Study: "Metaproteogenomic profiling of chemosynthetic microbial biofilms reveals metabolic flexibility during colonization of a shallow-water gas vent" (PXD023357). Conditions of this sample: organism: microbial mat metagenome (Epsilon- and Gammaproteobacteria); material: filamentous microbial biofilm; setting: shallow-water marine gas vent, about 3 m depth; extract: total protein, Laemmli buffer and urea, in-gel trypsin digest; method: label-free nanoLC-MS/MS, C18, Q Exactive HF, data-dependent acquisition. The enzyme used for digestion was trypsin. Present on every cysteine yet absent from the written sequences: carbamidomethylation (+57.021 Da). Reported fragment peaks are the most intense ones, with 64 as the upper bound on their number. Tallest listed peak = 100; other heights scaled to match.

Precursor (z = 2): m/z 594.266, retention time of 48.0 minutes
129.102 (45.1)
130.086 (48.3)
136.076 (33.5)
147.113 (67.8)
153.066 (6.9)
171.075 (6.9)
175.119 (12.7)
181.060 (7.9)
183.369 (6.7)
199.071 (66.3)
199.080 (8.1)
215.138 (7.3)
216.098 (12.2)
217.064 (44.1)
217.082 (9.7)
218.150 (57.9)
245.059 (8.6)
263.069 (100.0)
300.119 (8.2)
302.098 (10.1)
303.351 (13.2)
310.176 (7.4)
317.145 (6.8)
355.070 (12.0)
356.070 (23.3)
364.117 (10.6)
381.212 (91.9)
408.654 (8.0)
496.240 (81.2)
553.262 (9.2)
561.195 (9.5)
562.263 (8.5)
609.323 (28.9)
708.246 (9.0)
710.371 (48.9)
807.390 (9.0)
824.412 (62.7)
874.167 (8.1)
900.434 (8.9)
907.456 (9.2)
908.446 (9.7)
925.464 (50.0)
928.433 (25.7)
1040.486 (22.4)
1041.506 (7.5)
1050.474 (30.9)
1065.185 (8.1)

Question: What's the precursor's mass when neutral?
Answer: Neutral mass = 2 × (m/z − 1.00728) = 1186.517 Da.

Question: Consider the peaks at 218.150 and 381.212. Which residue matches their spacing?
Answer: With a residue mass of 163.063, tyrosine (Y) matches the gap of 163.062.

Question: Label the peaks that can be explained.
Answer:
m/z 129.102: y1-H2O
m/z 130.086: y1-NH3
m/z 136.076: Imm-Y
m/z 147.113: y1
m/z 199.071: b2-CH4SO
m/z 215.138: internal TI
m/z 216.098: internal TN
m/z 217.082: internal DT
m/z 218.150: y2
m/z 245.059: b2-H2O
m/z 263.069: b2
m/z 300.119: b3-CH4SO
m/z 317.145: internal TNT
m/z 364.117: b3
m/z 381.212: y3
m/z 496.240: y4
m/z 561.195: b5-H2O
m/z 562.263: precursor-CH4SO^2+
m/z 609.323: y5
m/z 710.371: y6
m/z 807.390: y7-NH3
m/z 824.412: y7
m/z 907.456: y8-H2O
m/z 925.464: y8
m/z 1040.486: y9

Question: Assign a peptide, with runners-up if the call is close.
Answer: M[Oxidation]DTNTIDYAK
Certainty: secure, 99%
Alternative assignments: none found

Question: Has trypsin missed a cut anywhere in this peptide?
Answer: Zero.

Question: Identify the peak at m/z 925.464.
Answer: m/z 925.464, ion y8, the last 8 residues (TNTIDYAK), charge 1+.

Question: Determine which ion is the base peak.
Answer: At m/z 263.069 the ion is b2, which denotes the first 2 residues (MD), charge 1+.

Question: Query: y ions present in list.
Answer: y1, y2, y3, y4, y5, y6, y7, y8 and y9.